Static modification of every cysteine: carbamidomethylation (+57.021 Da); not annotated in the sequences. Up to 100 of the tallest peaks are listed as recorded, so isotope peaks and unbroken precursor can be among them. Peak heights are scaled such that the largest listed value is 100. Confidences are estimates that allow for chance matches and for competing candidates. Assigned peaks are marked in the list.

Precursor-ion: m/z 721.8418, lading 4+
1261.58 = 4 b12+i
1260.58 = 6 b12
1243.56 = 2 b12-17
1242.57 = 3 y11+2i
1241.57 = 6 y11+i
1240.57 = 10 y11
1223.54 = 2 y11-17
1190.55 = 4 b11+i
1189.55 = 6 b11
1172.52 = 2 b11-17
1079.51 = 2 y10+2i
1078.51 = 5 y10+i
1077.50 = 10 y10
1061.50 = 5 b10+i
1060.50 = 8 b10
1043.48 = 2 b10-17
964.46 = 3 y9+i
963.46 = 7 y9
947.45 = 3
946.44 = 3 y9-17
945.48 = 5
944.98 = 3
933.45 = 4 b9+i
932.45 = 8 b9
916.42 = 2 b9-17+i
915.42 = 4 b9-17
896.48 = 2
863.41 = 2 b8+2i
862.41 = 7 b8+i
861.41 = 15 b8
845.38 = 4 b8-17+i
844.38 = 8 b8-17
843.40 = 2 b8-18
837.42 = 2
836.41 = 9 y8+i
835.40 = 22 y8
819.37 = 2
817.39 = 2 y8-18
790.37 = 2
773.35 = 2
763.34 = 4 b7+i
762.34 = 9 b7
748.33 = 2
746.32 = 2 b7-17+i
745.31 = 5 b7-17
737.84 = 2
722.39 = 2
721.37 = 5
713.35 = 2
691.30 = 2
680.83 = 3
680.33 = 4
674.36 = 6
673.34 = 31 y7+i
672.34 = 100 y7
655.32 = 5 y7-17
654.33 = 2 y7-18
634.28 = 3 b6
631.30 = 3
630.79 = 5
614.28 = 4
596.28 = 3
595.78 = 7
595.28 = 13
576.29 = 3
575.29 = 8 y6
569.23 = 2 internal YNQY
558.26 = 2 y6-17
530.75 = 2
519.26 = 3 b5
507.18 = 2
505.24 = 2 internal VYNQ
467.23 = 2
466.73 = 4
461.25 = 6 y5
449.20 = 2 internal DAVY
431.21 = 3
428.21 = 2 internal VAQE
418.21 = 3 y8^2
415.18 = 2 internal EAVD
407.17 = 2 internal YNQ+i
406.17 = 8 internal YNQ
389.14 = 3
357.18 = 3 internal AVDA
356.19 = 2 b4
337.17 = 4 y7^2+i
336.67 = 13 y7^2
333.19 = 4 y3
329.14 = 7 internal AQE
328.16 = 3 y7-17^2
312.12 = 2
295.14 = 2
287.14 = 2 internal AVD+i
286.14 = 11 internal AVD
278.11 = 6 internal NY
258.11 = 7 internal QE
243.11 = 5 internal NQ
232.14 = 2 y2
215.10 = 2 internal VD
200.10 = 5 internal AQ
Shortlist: {"LAGNYDQVAQEAVDAVYNQYPNGATGR": "99%"}
PTMs: none; Calculated mass: 2883.3424 Da; Precursor mass error: -1.5 ppm

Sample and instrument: Experimental condition: organism: Synechococcus; treatment: cyanophage infection. Proteolysis was carried out with trypsin. Fragmentation: HCD; instrument: Q Exactive.